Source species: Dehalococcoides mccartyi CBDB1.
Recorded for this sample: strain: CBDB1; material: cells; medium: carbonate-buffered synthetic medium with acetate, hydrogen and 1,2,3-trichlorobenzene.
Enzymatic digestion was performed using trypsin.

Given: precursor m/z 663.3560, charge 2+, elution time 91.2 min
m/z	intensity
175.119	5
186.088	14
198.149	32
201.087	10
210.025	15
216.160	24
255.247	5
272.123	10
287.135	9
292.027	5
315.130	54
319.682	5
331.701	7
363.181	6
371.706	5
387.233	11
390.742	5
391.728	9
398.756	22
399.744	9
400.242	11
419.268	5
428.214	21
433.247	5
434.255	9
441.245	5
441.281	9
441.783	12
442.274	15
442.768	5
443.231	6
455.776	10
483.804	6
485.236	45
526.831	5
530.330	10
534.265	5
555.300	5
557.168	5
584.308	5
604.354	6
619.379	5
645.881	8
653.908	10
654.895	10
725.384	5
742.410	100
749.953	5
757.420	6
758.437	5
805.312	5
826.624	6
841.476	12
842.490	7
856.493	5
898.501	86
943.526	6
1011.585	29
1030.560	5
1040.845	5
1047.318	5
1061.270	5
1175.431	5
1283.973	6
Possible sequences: {"[Carbamyl]-AAELGVPDLLER": "probable"}
Modified residues: carbamylation on the N-terminus | Explained intensity: 52% | Protein match: CO-methylating acetyl-CoA synthase (codH, A0A916KM69) | Residues: 691-702 | Protein's organism: Dehalococcoides mccartyi | Order not fixed by the main ion series: A1-A2, P7-D8, L9-E11
Fragment assignments: 175.119 [y1] | 186.088 [b2] | 201.087 [internal-AE] | 287.135 [a3] | 315.130 [b3] | 371.706 [y6++] | 428.214 [b4] | 441.245 [y8-NH3++] | 485.236 [b5] | 530.330 [y4] | 584.308 [b6] | 725.384 [y6-NH3] | 742.410 [y6] | 841.476 [y7] | 898.501 [y8] | 1011.585 [y9]